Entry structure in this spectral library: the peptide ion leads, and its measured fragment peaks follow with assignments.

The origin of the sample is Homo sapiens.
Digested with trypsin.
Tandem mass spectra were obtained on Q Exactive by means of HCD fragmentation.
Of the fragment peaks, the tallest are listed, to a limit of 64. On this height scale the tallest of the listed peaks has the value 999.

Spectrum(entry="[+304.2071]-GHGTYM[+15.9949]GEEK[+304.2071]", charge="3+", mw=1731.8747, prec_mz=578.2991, peakList=[(102.055, 100, "Imm-E"), (110.072, 468, "Imm-H"), (113.071, 50), (136.076, 671, "Imm-Y"), (141.066, 92, "internal GT-H2O"), (145.061, 52), (159.077, 88, "internal GT"), (175.119, 233), (187.072, 49, "internal GE"), (195.088, 62, "internal HG"), (205.064, 83, "internal M[+15.9949]G"), (228.098, 70), (230.081, 167), (230.170, 242), (233.180, 75), (236.154, 499), (237.123, 54), (247.108, 64), (250.151, 726, "b(2)++"), (255.145, 78), (264.664, 95), (270.109, 54), (272.172, 999), (278.662, 524, "b(3)++"), (297.177, 121), (303.064, 68), (304.129, 69), (305.214, 220, "tag ion"), (306.182, 352), (307.172, 177), (315.188, 175), (319.677, 62), (320.091, 193), (320.180, 907, "b(4)-H2O++"), (322.240, 53), (329.185, 729, "b(4)++"), (334.107, 53, "internal M[+15.9949]GE"), (362.236, 475, "b(1)"), (374.707, 99), (378.709, 56), (387.715, 332), (388.288, 117), (396.720, 173), (401.711, 132, "b(5)-H2O++"), (410.717, 124, "b(5)++"), (451.320, 593, "y(1)"), (452.235, 65), (471.300, 263, "a(2)"), (484.237, 52, "b(6)++"), (499.295, 368, "b(2)"), (556.316, 292, "b(3)"), (562.353, 171, "y(2)-H2O"), (580.363, 399, "y(2)"), (613.333, 52), (629.370, 133, "a(4)"), (639.353, 114, "b(4)-H2O"), (657.363, 243, "b(4)"), (677.343, 51), (709.405, 111, "y(3)"), (748.415, 72, "y(4)-H2O"), (766.427, 491, "y(4)"), (792.432, 99, "a(5)"), (820.429, 76, "b(5)"), (849.464, 176, "y(5)-CH4SO")])
Chance of being right: 99%

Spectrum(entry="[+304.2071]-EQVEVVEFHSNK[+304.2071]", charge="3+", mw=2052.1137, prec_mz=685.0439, peakList=[(101.071, 43, "Imm-Q"), (102.055, 172, "Imm-E"), (110.071, 999, "Imm-H"), (120.081, 292, "Imm-F"), (136.075, 55), (166.061, 39), (171.149, 27, "internal VV-CO"), (175.118, 63), (183.112, 38), (199.144, 34, "internal VV"), (201.123, 41, "internal VE-CO"), (225.098, 86, "internal HS"), (229.118, 123, "internal VE"), (230.170, 167), (232.177, 33), (233.180, 39), (257.139, 74, "internal FH-CO"), (268.107, 50), (281.661, 41), (285.134, 143, "internal FH"), (305.213, 202, "tag ion"), (328.186, 38, "internal VEV"), (331.195, 86), (339.142, 24, "internal HSN"), (357.176, 42, "internal QVE"), (372.166, 39, "internal FHS"), (386.225, 78, "y(4)-H2O++"), (388.287, 120), (395.230, 147, "y(4)++"), (395.714, 127), (396.166, 25, "internal EFH-H2O"), (406.261, 43, "a(1)"), (414.176, 35, "internal EFH"), (434.256, 248, "b(1)"), (445.250, 75), (451.283, 35), (451.319, 260, "y(1)"), (468.764, 26, "y(5)++"), (517.366, 30), (518.325, 42), (534.320, 42, "a(2)"), (548.335, 31, "y(2)-NH3"), (561.312, 27), (562.314, 440, "b(2)"), (565.362, 272, "y(2)"), (633.387, 76, "a(3)"), (635.373, 25, "y(3)-NH3"), (651.390, 27), (652.394, 623, "y(3)"), (661.382, 372, "b(3)"), (732.420, 28), (762.430, 63, "a(4)"), (771.441, 45, "y(4)-H2O"), (789.455, 183, "y(4)"), (790.424, 864, "b(4)"), (861.498, 65, "a(5)"), (889.493, 459, "b(5)"), (936.522, 72, "y(5)"), (988.561, 177, "b(6)"), (1065.561, 53, "y(6)"), (1117.604, 217, "b(7)"), (1144.597, 28), (1164.632, 39, "y(7)"), (1264.674, 64, "b(8)")])
Chance of being right: 99%

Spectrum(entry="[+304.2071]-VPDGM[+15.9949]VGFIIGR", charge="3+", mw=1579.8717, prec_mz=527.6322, peakList=[(110.071, 62), (112.061, 56), (114.068, 175), (116.071, 57), (118.082, 61), (119.085, 95), (120.081, 319, "Imm-F"), (123.081, 70), (136.076, 155), (158.092, 76, "y(1)-NH3"), (159.092, 175), (160.043, 72), (169.081, 171), (172.092, 95), (173.096, 167), (174.058, 52), (175.119, 222, "y(1)"), (177.102, 72, "internal GF-CO"), (183.149, 113), (199.180, 55), (205.097, 65, "internal GF"), (213.087, 99, "internal PD"), (215.114, 98, "y(2)-NH3"), (230.170, 60), (232.141, 117, "y(2)"), (233.165, 66), (244.126, 103), (245.129, 125), (247.144, 112), (251.171, 63), (270.109, 109, "internal PDG"), (284.057, 69), (304.165, 53, "internal VGF"), (305.214, 209, "tag ion"), (307.139, 77), (309.126, 64), (314.192, 91), (318.181, 101, "internal GFI"), (321.209, 94), (323.225, 60), (328.198, 93, "y(3)-NH3"), (345.224, 165, "y(3)"), (355.710, 74), (356.090, 139), (359.100, 242), (376.288, 170, "a(1)"), (403.280, 51), (404.283, 999, "b(1)"), (418.298, 61), (430.137, 55), (431.135, 78), (433.273, 253), (451.320, 232), (458.309, 160, "y(4)"), (546.357, 219), (566.346, 105), (605.377, 147, "y(5)"), (616.361, 93, "b(3)"), (617.397, 174), (662.398, 603, "y(6)"), (673.384, 511, "b(4)"), (752.427, 69), (761.466, 169, "y(7)"), (820.419, 104, "b(5)")])
Chance of being right: 99%

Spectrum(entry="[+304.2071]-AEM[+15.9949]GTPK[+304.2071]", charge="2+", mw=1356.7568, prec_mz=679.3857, peakList=[(110.072, 22), (175.119, 21), (201.172, 21), (230.170, 249), (232.177, 46), (233.180, 76), (276.216, 70), (305.214, 173, "tag ion"), (348.256, 131, "a(1)"), (376.251, 279, "b(1)"), (388.236, 43), (388.287, 59), (391.246, 29), (392.251, 36), (393.256, 61), (394.255, 30), (419.293, 49), (451.320, 133, "y(1)"), (477.299, 160, "a(2)"), (505.294, 205, "b(2)"), (546.359, 21), (547.370, 46), (548.373, 999, "y(2)"), (588.331, 83, "b(3)-CH4SO"), (604.368, 128), (625.373, 27), (632.395, 52, "y(3)-NH3"), (638.381, 29), (645.353, 98, "b(4)-CH4SO"), (646.887, 43), (647.386, 572, "precursor-CH4SO++"), (649.420, 63, "y(3)"), (652.330, 39, "b(3)"), (671.875, 42), (688.433, 24, "y(4)-H2O"), (702.367, 51), (706.442, 120, "y(4)"), (709.349, 37, "b(4)"), (718.406, 116), (728.390, 43), (746.400, 287, "b(5)-CH4SO"), (766.372, 20), (782.401, 43, "a(5)"), (789.480, 103, "y(5)-CH4SO"), (810.398, 90, "b(5)"), (861.462, 21), (900.511, 21), (918.520, 72, "y(6)-CH4SO"), (989.562, 46), (1061.591, 23), (1064.604, 43), (1115.626, 44), (1118.627, 26), (1119.633, 36), (1120.630, 50), (1132.627, 45), (1133.630, 192), (1136.638, 168), (1137.644, 186), (1138.649, 294), (1197.624, 32), (1200.633, 23), (1201.642, 37), (1202.644, 67)])
Chance of being right: 99%

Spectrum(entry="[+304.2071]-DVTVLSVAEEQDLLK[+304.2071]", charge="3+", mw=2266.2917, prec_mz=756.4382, peakList=[(101.071, 52, "Imm-Q"), (102.055, 49, "Imm-E"), (114.103, 92), (120.081, 241), (136.076, 52), (147.076, 84), (175.119, 33), (183.113, 31), (187.108, 38), (201.087, 92), (201.123, 32), (212.103, 71), (227.066, 29), (230.170, 62), (240.098, 66), (241.082, 48), (244.093, 60), (244.213, 135), (245.077, 30), (262.103, 82), (282.181, 62), (300.203, 69), (305.214, 64, "tag ion"), (314.219, 70), (351.211, 115), (355.125, 62), (360.216, 42), (416.758, 63), (420.241, 85, "b(1)"), (427.240, 37), (450.317, 28), (451.271, 119), (451.320, 475, "y(1)"), (460.275, 66), (473.236, 33), (483.140, 41), (500.804, 55), (508.266, 27), (515.351, 44), (519.310, 75, "b(2)"), (564.404, 292, "y(2)"), (602.347, 112, "b(3)-H2O"), (620.357, 274, "b(3)"), (639.241, 27), (641.257, 999), (644.394, 60), (656.268, 120), (662.367, 43), (677.488, 90, "y(3)"), (691.431, 41, "a(4)"), (701.415, 70, "b(4)-H2O"), (719.426, 352, "b(4)"), (731.389, 44), (749.399, 69), (792.514, 79, "y(4)"), (832.510, 171, "b(5)"), (871.484, 64), (889.493, 48), (896.468, 38), (901.531, 273, "b(6)-H2O"), (919.542, 134, "b(6)"), (1000.601, 81, "b(7)-H2O"), (1036.563, 35), (1089.648, 38, "b(8)")])
Chance of being right: 99%

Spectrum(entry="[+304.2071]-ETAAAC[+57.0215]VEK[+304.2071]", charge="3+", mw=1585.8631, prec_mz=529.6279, peakList=[(101.071, 29), (102.055, 31, "Imm-E"), (110.072, 48), (115.087, 60, "internal AA-CO"), (116.017, 78), (116.071, 24), (136.076, 28), (141.066, 44), (141.102, 67), (143.081, 27, "internal AA"), (169.097, 60), (175.119, 29), (187.090, 25), (201.123, 56), (204.080, 26, "internal AC[+57.0215]-CO"), (212.103, 98), (215.049, 26), (215.085, 63), (226.164, 25, "y(1)++"), (230.170, 143), (232.075, 70, "internal AC[+57.0215]"), (232.111, 254, "internal C[+57.0215]V-CO"), (232.177, 23), (233.180, 46), (240.134, 43), (259.150, 25), (260.106, 31, "internal C[+57.0215]V"), (281.679, 39, "y(2)-H2O++"), (294.669, 77), (303.674, 44), (305.214, 152, "tag ion"), (333.188, 44), (339.193, 63), (388.288, 48), (404.283, 40), (406.262, 41, "a(1)"), (434.257, 229, "b(1)"), (450.317, 30), (451.320, 550, "y(1)"), (491.278, 47), (507.311, 32, "a(2)"), (517.294, 139, "b(2)-H2O"), (535.305, 350, "b(2)"), (548.300, 55), (561.299, 34), (562.312, 42), (562.352, 155, "y(2)-H2O"), (578.346, 107, "a(3)"), (580.362, 688, "y(2)"), (588.331, 102, "b(3)-H2O"), (605.338, 55), (606.341, 999, "b(3)"), (619.337, 32), (649.384, 90, "a(4)"), (659.367, 33, "b(4)-H2O"), (676.375, 48), (677.378, 893, "b(4)"), (679.431, 203, "y(3)"), (720.421, 54, "a(5)"), (748.416, 406, "b(5)"), (817.437, 239), (839.461, 36, "y(4)"), (880.451, 54, "a(6)"), (908.447, 69, "b(6)")])
Chance of being right: 99%